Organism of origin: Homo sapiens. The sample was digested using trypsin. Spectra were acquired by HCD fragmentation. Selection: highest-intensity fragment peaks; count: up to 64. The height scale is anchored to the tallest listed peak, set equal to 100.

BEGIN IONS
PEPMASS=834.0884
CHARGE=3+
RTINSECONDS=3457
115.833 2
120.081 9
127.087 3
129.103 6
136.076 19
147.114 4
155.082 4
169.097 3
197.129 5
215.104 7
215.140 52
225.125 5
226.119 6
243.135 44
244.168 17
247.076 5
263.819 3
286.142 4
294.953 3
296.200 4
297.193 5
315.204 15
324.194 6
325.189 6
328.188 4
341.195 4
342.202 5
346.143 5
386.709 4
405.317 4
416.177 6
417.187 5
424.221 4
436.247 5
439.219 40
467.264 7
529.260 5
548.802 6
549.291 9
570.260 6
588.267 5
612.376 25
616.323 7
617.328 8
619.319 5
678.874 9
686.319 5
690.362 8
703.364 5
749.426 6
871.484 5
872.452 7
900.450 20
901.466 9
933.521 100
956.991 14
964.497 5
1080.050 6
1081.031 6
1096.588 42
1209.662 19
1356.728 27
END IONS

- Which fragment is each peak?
  147.114,y1 +K
244.168,y2 +P
315.204,y3 +A
612.376,y6 +PTV
749.426,y7 +H
933.521,y9 +PS
467.264,y9++
1096.588,y10 +Y
548.802,y10++
1209.662,y11 +L
1356.728,y12 +F
678.874,y12++
900.450,y17++
956.991,y18++ +L
243.135,b2 +EL
342.202,b3 +V
588.267,b5 +DM
129.103,y1-H2O
297.193,y3-H2O
225.125,b2-H2O
324.194,b3-H2O
439.219,b4-H2O
570.260,b5-H2O
215.140,a2
169.097,internal AP
215.104,internal VD
247.076,internal DM
286.142,internal LGD
328.188,internal LVD
346.143,internal VDM
424.221,internal FLY
619.319,internal PSHPTV
120.081,imm(F)
136.076,imm(Y)

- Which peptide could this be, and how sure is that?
  ELVDMLGDDGVFLYPSHPTVAPK
Chance of being right: 0.99

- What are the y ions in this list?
  y1, y2, y3, y6, y7, y9, y10, y11, y12, y17 and y18.

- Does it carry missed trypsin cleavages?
  None present.

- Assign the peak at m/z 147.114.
  The ion y1 accounts for m/z 147.114: the last residue (K), charge 1+.

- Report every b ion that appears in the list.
  b2, b3 and b5.